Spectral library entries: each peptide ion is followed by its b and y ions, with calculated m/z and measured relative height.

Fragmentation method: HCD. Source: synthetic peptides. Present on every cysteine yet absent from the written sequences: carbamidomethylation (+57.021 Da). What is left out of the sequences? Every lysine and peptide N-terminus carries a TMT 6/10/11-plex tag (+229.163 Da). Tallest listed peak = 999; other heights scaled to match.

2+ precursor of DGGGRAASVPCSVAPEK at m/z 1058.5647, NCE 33
345.197 100 b(1)
376.276 500 y(1)
402.219 20 b(2)
459.240 20 b(3)
505.318 50 y(2)
516.262 20 b(4)
602.371 999 y(3)
629.314 40 b(11)^2
672.363 100 b(5)
672.830 100 b(12)^2
673.408 360 y(4)
722.364 80 b(13)^2
743.400 30 b(6)
757.883 110 b(14)^2
772.477 50 y(5)
800.938 10 y(13)^2
814.437 30 b(7)
829.448 10 y(14)^2
857.959 10 y(15)^2
859.509 60 y(6)
870.930 30 b(16)^2
886.470 679 y(16)^2
901.469 70 b(8)
1000.537 120 b(9)
1019.539 20 y(7)
1116.592 370 y(8)
1215.661 30 y(9)
1257.621 20 b(11)
1302.693 30 y(10)
1344.653 50 b(12)
1373.730 20 y(11)
1443.721 90 b(13)
1444.767 90 y(12)
1514.758 150 b(14)
1740.854 60 b(16)

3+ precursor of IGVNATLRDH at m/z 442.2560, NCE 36
156.077 200 y(1)
270.648 40 y(4)^2
271.104 60 y(2)
321.172 80 y(5)^2
343.254 160 b(1)
356.690 40 y(6)^2
400.276 999 b(2)
427.205 100 y(3)
499.344 579 b(3)
527.832 20 b(8)^2
540.289 290 y(4)
613.387 400 b(4)
641.337 250 y(5)
684.424 70 b(5)
712.374 140 y(6)
785.472 10 b(6)
826.417 50 y(7)

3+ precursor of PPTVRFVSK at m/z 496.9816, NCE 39
327.223 75 b(1)
376.276 313 y(1)
390.750 388 b(5)^2
433.276 45 y(5)^2
463.308 999 y(2)
482.811 75 y(6)^2
513.819 60 b(7)^2
525.323 462 b(3)
533.335 45 y(7)^2
557.335 75 b(8)^2
562.376 447 y(3)
581.861 388 y(8)^2
624.392 179 b(4)
709.445 447 y(4)
1162.715 60 y(8)

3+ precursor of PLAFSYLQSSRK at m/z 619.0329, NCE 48
310.208 30 y(3)^2
327.223 120 b(1)
376.276 899 y(1)
440.307 669 b(2)
474.295 30 y(6)^2
511.344 999 b(3)
532.377 30 y(2)
599.343 30 y(8)^2
619.409 40 y(3)
658.413 450 b(4)
706.441 70 y(4)
708.396 40 y(10)^2
745.445 460 b(5)
834.500 60 y(5)
908.508 80 b(6)
947.584 60 y(6)
1021.592 40 b(7)
1110.647 50 y(7)
1197.679 90 y(8)
1344.747 70 y(9)
1415.784 50 y(10)

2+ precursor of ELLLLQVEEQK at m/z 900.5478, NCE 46
359.213 999 b(1)
376.276 170 y(1)
472.297 869 b(2)
504.334 100 y(2)
585.381 749 b(3)
633.377 70 y(3)
698.465 350 b(4)
762.419 70 y(4)
811.549 110 b(5)
861.488 40 y(5)
939.608 50 b(6)
989.547 10 y(6)
1102.631 20 y(7)

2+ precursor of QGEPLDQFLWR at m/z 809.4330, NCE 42
175.119 999 y(1)
358.229 609 b(1)
361.198 220 y(2)
415.250 320 b(2)
474.282 90 y(3)
544.293 849 b(3)
602.311 20 y(9)^2
621.351 70 y(4)
641.346 70 b(4)
749.409 599 y(5)
754.430 110 b(5)
864.436 40 y(6)
869.457 350 b(6)
977.520 20 y(7)
997.515 160 b(7)
1074.573 210 y(8)
1144.584 50 b(8)
1257.668 10 b(9)
1260.637 50 y(10)

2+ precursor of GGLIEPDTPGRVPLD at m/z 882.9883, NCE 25
699.424 500 b(5)
711.401 250 b(12)^2
816.470 250 b(14)^2
854.473 999 y(8)
911.504 999 b(7)
1066.553 250 y(10)

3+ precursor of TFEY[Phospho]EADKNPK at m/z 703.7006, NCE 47
331.218 380 b(1)
376.276 290 y(1)
472.818 210 y(4)^2
473.328 999 y(2)
478.286 170 b(2)
530.332 20 y(5)^2
565.850 30 y(6)^2
587.371 110 y(3)
607.329 310 b(3)
630.372 30 y(7)^2
761.865 20 b(8)^2
850.359 70 b(4)
979.401 70 b(5)
1050.438 40 b(6)
1165.465 80 b(7)